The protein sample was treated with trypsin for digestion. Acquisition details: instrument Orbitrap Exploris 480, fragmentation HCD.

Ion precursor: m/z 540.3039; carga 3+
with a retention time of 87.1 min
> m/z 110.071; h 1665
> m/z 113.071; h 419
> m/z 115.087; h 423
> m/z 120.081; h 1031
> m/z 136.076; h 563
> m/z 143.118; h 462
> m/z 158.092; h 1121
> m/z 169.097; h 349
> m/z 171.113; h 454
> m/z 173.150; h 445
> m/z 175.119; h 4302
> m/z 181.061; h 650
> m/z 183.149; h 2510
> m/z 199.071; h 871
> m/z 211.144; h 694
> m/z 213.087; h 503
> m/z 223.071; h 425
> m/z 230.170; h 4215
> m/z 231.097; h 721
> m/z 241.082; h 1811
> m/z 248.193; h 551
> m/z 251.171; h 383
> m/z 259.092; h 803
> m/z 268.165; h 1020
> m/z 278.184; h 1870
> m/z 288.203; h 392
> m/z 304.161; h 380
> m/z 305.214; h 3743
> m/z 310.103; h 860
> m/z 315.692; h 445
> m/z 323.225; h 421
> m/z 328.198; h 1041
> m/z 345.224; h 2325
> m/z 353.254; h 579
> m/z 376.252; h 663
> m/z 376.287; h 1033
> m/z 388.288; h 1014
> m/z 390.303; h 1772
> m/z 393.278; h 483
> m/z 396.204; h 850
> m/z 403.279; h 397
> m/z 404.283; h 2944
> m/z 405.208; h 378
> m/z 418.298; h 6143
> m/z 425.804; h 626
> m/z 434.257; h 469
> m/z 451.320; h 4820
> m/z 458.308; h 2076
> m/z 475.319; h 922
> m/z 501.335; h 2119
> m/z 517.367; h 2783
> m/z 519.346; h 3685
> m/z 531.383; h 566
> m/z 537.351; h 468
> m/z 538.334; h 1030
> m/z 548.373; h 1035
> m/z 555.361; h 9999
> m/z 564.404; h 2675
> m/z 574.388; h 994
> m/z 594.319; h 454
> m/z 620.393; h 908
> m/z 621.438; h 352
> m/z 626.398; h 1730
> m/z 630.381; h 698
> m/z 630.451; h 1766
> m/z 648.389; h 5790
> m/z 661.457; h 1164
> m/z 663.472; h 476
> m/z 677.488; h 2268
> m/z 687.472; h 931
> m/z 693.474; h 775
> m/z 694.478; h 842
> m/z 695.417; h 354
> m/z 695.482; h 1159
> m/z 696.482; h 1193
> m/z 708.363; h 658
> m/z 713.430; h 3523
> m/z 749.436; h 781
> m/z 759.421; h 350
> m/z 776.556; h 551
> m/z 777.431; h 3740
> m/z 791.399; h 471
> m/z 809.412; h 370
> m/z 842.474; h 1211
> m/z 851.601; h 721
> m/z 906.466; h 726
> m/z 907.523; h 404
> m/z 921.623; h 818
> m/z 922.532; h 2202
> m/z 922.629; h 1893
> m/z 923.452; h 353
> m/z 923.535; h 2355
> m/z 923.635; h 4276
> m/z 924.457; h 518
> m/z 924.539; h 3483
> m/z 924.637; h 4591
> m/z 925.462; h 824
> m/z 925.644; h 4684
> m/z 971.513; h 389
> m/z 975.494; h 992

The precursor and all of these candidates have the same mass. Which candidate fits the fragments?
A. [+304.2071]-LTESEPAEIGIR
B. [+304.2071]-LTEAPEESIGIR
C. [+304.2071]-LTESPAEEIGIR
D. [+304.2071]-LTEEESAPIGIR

The answer is D.

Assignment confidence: very high
Ions assigned:
555.361	y5
418.298	b1
648.389	b3
175.119	y1
305.214	tag ion
777.431	b4
519.346	b2
713.430	y7
345.224	y3
501.335	b2-H2O
458.308	y4
278.184	y5^2
390.303	a1
626.398	y6
842.474	y8
158.092	y1-NH3
328.198	y3-NH3
538.334	y5-NH3
268.165	internal-PIG
975.494	b6-H2O
620.393	a3
749.436	a4
906.466	b5
630.381	b3-H2O
288.203	y2
971.513	y9
695.417	y7-H2O
759.421	b4-H2O